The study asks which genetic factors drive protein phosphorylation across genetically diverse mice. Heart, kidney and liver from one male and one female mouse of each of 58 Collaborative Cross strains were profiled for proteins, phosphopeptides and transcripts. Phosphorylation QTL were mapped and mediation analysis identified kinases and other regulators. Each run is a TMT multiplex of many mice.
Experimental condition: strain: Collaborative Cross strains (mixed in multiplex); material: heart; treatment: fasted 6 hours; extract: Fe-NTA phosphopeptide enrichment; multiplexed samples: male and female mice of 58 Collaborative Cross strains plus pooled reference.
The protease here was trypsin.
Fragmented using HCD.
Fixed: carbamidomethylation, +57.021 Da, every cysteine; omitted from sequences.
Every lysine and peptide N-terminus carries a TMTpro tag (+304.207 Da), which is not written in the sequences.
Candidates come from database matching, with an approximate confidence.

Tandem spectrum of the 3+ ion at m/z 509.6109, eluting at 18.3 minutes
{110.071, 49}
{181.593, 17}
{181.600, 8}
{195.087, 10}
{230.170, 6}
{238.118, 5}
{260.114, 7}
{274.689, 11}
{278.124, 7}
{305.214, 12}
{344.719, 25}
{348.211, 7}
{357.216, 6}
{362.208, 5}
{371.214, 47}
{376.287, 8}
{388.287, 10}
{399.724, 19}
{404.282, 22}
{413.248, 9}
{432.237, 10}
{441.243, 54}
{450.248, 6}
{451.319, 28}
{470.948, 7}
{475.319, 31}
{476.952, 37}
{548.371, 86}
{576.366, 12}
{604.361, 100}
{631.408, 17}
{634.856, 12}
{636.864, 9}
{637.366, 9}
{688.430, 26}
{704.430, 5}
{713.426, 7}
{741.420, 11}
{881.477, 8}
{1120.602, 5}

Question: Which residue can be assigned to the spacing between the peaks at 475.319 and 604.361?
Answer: The gap equals 129.042 and corresponds to glutamate (E), which has a residue mass of 129.043.

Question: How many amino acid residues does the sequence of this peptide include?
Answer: Length: 8 residues.

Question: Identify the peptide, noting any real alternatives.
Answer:
  VAEHGT(ph)PK [0.99]

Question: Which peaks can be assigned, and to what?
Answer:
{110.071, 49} [imm H]
{181.593, 17} [n/a]
{181.600, 8} [n/a]
{195.087, 10} [internal HG]
{230.170, 6} [n/a]
{238.118, 5} [n/a]
{260.114, 7} [n/a]
{274.689, 11} [y2++]
{278.124, 7} [n/a]
{305.214, 12} [intact tag]
{344.719, 25} [y4-H3PO4++]
{348.211, 7} [n/a]
{357.216, 6} [n/a]
{362.208, 5} [b4-H2O++]
{371.214, 47} [b4++]
{376.287, 8} [a1]
{388.287, 10} [n/a]
{399.724, 19} [b5++]
{404.282, 22} [b1]
{413.248, 9} [y5-H3PO4++]
{432.237, 10} [n/a]
{441.243, 54} [b6-H3PO4++]
{450.248, 6} [n/a]
{451.319, 28} [y1]
{470.948, 7} [n/a]
{475.319, 31} [b2]
{476.952, 37} [parent-H3PO4+++]
{548.371, 86} [y2]
{576.366, 12} [a3]
{604.361, 100} [b3]
{631.408, 17} [y3-H3PO4]
{634.856, 12} [n/a]
{636.864, 9} [n/a]
{637.366, 9} [n/a]
{688.430, 26} [y4-H3PO4]
{704.430, 5} [n/a]
{713.426, 7} [a4]
{741.420, 11} [b4]
{881.477, 8} [b6-H3PO4]
{1120.602, 5} [n/a]

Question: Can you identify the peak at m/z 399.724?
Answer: The peak at m/z 399.724 belongs to b5++, i.e. the first 5 residues (VAEHG), charge 2+.

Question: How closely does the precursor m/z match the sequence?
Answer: Calculation gives m/z 509.6123, hence an error of -2.8 ppm.

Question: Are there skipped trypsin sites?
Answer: No, none.

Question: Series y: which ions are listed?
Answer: y1 and y2.